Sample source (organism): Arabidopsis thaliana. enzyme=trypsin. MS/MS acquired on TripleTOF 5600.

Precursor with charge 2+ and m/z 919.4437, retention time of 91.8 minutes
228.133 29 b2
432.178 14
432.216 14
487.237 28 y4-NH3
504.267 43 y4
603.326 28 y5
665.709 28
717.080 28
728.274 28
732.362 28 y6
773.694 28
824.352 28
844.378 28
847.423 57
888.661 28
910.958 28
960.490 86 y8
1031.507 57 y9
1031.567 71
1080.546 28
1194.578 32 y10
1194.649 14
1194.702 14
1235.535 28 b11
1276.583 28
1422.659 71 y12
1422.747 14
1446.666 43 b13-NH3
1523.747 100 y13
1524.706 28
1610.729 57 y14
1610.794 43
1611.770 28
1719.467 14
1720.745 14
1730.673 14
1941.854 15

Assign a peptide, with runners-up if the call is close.
NISTNNYALDEVEEVK
Certainty: 0.99
Alternative assignments: none